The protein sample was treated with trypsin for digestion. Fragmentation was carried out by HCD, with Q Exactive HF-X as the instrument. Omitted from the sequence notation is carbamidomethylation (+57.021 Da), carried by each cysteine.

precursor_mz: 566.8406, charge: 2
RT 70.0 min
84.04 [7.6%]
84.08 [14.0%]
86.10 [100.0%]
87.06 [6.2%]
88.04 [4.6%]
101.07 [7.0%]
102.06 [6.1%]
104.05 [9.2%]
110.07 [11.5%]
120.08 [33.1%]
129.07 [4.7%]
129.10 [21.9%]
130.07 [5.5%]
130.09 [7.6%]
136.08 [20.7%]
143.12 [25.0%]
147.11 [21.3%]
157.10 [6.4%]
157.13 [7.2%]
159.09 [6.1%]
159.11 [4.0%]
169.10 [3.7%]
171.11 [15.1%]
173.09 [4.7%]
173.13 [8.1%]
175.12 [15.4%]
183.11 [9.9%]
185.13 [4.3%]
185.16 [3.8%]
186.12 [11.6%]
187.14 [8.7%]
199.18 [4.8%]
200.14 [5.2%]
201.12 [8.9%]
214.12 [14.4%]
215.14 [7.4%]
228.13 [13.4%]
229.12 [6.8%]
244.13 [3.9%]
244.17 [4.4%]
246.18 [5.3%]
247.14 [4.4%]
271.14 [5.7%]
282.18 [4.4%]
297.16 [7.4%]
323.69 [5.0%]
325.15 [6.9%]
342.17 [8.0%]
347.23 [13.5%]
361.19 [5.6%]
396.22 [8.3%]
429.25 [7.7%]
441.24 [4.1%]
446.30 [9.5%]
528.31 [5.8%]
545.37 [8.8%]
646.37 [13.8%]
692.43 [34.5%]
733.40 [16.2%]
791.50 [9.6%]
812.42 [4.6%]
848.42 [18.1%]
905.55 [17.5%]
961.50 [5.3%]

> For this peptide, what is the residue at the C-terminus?
Lysine [K].

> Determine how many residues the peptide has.
11 residues in total.

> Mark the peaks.
147.11 → y1 +K
246.18 → y2 +V
347.23 → y3 +T
446.30 → y4 +V
545.37 → y5 +V
692.43 → y6 +F
791.50 → y7 +V
905.55 → y8 +N
129.07 → b2 +AG
228.13 → b3 +V
342.17 → b4 +N
441.24 → b5 +V
129.10 → y1-H2O
130.09 → y1-NH3
325.15 → b4-NH3
101.07 → a2
200.14 → a3
271.14 → internal GVN
361.19 → internal NVF
84.08 → imm K-NH3
87.06 → imm N
120.08 → imm F

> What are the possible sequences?
AGVNVFVVTVK
Probability correct: 0.99